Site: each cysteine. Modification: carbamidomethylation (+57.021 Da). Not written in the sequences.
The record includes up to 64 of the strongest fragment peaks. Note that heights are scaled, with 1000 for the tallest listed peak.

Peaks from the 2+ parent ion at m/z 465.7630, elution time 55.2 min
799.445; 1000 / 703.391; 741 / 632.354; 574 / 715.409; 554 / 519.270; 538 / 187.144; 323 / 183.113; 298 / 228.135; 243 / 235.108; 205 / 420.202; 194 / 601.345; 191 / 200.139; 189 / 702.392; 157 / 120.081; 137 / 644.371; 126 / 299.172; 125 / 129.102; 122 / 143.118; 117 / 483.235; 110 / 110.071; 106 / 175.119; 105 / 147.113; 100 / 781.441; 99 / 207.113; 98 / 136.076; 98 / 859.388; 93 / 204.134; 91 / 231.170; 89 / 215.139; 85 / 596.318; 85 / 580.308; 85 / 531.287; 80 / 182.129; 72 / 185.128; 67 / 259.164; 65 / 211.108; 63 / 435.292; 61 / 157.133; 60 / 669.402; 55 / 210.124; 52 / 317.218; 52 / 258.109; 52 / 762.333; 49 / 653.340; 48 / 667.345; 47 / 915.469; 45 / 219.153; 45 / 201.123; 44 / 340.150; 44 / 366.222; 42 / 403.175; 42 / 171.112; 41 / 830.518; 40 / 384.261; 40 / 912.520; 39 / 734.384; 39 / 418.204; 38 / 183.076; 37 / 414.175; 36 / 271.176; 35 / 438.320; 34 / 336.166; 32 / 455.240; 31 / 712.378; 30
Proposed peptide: GGIALVMNR
Assignment confidence: 0.99
Mods: none
Chemical formula: C39H71N13O11S
Monoisotopic mass: 929.5117 Da
Precursor error: -0.2 ppm
Bond coverage: 5 of 8
Observed mass: 929.511 Da
Cleavage: one end was not made by the enzyme
Residues whose order the peaks leave open: G1-I3, M7-N8
Explained peaks:
799.445; 1000 y7-NH3+ / 703.391; 741 y6+ / 632.354; 574 y5+ / 715.409; 554 ? / 519.270; 538 y4+ / 187.144; 323 ? / 183.113; 298 ? / 228.135; 243 b3+ / 235.108; 205 ? / 420.202; 194 y3+ / 601.345; 191 ? / 200.139; 189 a3+ / 702.392; 157 ? / 120.081; 137 ? / 644.371; 126 ? / 299.172; 125 b4+ / 129.102; 122 ? / 143.118; 117 int GI-CO / 483.235; 110 ? / 110.071; 106 ? / 175.119; 105 y1+ / 147.113; 100 ? / 781.441; 99 ? / 207.113; 98 ? / 136.076; 98 ? / 859.388; 93 ? / 204.134; 91 ? / 231.170; 89 ? / 215.139; 85 ? / 596.318; 85 ? / 580.308; 85 ? / 531.287; 80 ? / 182.129; 72 ? / 185.128; 67 int IA / 259.164; 65 ? / 211.108; 63 ? / 435.292; 61 ? / 157.133; 60 int IA-CO / 669.402; 55 ? / 210.124; 52 b3-H2O+ / 317.218; 52 ? / 258.109; 52 ? / 762.333; 49 ? / 653.340; 48 ? / 667.345; 47 ? / 915.469; 45 ? / 219.153; 45 ? / 201.123; 44 ? / 340.150; 44 ? / 366.222; 42 ? / 403.175; 42 y3-NH3+ / 171.112; 41 int GI / 830.518; 40 ? / 384.261; 40 ? / 912.520; 39 ? / 734.384; 39 ? / 418.204; 38 ? / 183.076; 37 ? / 414.175; 36 ? / 271.176; 35 a4+ / 438.320; 34 ? / 336.166; 32 ? / 455.240; 31 ? / 712.378; 30 ?

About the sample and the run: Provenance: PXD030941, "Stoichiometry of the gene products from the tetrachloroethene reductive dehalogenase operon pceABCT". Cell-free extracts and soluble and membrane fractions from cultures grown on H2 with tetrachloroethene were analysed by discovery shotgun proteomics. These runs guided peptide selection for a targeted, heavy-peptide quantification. Proteolysis was carried out with trypsin. The instrument was Orbitrap Exploris 480.